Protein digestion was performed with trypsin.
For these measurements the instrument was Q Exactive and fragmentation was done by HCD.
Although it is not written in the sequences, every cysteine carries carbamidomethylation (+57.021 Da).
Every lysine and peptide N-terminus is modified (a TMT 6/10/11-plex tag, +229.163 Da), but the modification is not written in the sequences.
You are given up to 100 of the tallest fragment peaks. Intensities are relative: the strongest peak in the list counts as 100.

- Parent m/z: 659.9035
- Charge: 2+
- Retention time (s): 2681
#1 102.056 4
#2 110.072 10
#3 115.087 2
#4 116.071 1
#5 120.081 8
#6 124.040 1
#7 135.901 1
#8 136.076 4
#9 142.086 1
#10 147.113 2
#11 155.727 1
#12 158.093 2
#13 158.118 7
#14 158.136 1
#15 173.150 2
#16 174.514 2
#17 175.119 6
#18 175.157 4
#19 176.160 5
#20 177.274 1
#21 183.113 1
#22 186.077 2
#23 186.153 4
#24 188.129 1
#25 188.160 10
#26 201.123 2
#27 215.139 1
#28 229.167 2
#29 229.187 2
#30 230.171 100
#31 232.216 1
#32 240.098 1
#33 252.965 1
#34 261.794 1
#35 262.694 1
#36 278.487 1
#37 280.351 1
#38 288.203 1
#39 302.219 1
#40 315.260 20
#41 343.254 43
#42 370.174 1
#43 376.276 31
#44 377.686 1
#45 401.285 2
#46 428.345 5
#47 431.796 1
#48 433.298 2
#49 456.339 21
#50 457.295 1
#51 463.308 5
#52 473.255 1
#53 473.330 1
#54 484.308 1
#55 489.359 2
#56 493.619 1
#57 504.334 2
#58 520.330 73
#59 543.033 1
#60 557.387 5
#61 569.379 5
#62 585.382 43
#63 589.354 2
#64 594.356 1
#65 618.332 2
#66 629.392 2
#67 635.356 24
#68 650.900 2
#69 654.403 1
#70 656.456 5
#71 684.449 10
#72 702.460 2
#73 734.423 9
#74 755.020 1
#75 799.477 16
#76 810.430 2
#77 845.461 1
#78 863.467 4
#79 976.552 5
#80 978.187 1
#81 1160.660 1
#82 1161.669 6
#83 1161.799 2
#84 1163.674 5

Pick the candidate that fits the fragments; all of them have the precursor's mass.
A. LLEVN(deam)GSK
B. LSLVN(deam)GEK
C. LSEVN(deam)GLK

LLEVN(deam)GSK, labeled A.

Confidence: 99%
Ion assignments:
mz,ion
102.056,imm E
230.171,intact tag
315.260,a1
343.254,b1
376.276,y1
428.345,a2
456.339,b2
463.308,y2
520.330,y3
557.387,a3
585.382,b3
618.332,y4-NH3
635.356,y4
650.900,parent-H2O++
656.456,a4
684.449,b4
734.423,y5
799.477,b5
845.461,y6-H2O
863.467,y6
976.552,y7